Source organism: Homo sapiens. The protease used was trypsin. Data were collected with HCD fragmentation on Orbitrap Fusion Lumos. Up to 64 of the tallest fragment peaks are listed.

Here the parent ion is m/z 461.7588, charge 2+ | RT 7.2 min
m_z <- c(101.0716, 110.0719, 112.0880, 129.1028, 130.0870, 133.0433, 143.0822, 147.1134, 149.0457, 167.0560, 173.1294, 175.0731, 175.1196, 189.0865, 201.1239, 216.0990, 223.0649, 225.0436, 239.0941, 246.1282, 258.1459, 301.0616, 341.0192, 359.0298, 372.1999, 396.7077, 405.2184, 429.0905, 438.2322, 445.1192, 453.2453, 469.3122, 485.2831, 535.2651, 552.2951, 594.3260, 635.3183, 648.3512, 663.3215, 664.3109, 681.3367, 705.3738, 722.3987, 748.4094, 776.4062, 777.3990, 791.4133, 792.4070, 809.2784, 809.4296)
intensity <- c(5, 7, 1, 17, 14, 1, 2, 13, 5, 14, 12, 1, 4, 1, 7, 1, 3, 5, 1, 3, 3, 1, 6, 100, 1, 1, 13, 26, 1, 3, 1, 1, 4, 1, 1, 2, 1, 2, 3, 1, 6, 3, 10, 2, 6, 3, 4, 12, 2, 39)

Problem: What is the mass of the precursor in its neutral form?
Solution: 921.503 Da, from (m/z − 1.00728) × 2.

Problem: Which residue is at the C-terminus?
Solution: Lysine, written K.

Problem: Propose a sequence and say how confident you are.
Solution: ISQRYQK
Assignment confidence: near certain

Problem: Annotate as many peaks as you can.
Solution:
y1: 147.1134
y3: 438.2322
y5: 722.3987
y6: 809.4296
y6 2+: 405.2184
b2: 201.1239
b4: 485.2831
b5: 648.3512
b6: 776.4062
y1-H2O: 129.1028
y1-NH3: 130.0870
y2-NH3: 258.1459
y5-NH3: 705.3738
y6-H2O: 791.4133
y6-NH3: 792.4070
y6-NH3 2+: 396.7077
a2: 173.1294
a6: 748.4094
precursor-NH3 2+: 453.2453
internal-SQR: 372.1999
internal-SQRY: 535.2651
Q immonium: 101.0716
R-NH3 immonium: 112.0880

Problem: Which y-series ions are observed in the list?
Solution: y1, y3, y5 and y6.

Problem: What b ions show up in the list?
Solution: b2, b4, b5 and b6.